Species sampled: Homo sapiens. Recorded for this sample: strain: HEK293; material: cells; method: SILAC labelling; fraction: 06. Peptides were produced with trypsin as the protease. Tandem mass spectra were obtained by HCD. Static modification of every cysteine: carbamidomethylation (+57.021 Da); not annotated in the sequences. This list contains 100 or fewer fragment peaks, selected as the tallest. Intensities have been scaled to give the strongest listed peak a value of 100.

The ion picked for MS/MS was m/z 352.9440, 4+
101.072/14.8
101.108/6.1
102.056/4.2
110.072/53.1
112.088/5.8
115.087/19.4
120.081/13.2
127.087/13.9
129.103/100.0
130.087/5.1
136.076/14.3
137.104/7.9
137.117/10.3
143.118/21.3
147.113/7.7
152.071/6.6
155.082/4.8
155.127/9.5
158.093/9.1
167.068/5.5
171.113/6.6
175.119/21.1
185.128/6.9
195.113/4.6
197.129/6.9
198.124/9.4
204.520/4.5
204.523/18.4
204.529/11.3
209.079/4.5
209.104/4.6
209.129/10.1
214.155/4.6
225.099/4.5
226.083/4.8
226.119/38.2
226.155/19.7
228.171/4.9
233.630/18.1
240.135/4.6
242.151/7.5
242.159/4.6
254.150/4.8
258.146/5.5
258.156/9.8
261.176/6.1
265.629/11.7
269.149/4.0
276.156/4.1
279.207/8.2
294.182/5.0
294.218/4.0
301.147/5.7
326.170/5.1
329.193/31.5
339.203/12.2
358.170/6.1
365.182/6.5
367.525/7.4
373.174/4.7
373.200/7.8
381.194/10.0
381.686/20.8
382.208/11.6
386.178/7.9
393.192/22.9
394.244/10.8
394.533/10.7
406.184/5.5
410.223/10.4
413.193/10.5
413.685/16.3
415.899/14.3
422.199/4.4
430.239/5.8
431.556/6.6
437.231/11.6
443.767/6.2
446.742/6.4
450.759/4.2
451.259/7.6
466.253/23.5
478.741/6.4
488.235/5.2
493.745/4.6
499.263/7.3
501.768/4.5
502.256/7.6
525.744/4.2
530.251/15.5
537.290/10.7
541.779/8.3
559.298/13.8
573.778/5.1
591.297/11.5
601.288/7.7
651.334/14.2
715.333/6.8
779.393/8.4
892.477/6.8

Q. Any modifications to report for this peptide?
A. Yes - oxidation on M11.

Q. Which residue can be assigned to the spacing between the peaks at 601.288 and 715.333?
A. Difference 114.045, in line with asparagine (N) (residue mass 114.043).

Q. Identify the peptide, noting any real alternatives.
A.
#1 VKPQLQNAHAM[Oxidation]R (99%)

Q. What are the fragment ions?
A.
Q immonium 101.072
K immonium 101.108
H immonium 110.072
R-NH3 immonium 112.088
y1-NH3 158.093
y1 175.119
b2 228.171
y4-CH4SO^2 233.630
y2-CH4SO 258.156
y4^2 265.629
y5-CH4SO^2 269.149
y5^2 301.147
y6-CH4SO^2 326.170
y3-CH4SO 329.193
b6-NH3^2 339.203
y6^2 358.170
y3 393.192
y10^3 394.533
y7-NH3^2 413.685
y7^2 422.199
y11^3 437.231
y8-CH4SO^2 446.742
y4-CH4SO 466.253
y8^2 478.741
y4 530.251
y5-CH4SO 537.290
y10-CH4SO^2 559.298
y10^2 591.297
y5 601.288
y6-CH4SO 651.334
y6 715.333
y7-CH4SO 779.393
y8-CH4SO 892.477

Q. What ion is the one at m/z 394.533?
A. m/z 394.533 corresponds to y10^3, i.e. the last 10 residues (PQLQNAHAMR), charge 3+.